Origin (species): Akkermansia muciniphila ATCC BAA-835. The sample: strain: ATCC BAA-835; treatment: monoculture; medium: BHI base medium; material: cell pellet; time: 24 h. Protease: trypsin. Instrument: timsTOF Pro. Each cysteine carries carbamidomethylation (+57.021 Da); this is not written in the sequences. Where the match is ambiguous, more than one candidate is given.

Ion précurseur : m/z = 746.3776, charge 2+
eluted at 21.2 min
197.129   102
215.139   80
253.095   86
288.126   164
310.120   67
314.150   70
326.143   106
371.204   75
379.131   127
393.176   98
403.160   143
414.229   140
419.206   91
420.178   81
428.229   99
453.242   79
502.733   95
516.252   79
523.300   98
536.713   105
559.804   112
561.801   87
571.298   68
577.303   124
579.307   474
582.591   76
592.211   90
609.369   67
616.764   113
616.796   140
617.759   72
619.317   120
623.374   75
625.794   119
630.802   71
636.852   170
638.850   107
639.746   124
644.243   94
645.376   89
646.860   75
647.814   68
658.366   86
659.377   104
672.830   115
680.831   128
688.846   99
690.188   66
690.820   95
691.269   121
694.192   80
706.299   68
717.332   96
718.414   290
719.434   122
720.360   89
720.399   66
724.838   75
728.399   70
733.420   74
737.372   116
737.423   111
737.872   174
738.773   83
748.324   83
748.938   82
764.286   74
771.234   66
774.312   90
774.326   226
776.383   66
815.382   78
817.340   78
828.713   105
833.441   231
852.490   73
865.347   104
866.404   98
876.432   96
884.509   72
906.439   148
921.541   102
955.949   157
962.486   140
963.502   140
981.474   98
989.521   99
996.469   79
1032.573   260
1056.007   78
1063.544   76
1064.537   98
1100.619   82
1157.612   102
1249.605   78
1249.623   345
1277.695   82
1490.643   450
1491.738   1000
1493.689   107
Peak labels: 1491.738 = parent, 1249.623 = y10, 718.414 = y6, 833.441 = y7, 774.326 = b6, 737.872 = parent-NH3(2+), 616.796 = y10-NH3(2+), 962.486 = y8, 680.831 = y11-H2O(2+), 737.372 = parent-H2O(2+), 215.139 = a2, 1063.544 = y9
Matches:
#1 LEWTEDPVTFVR [0.75]
#2 anything else [0.25]
Precursor neutral mass: 1490.741 Da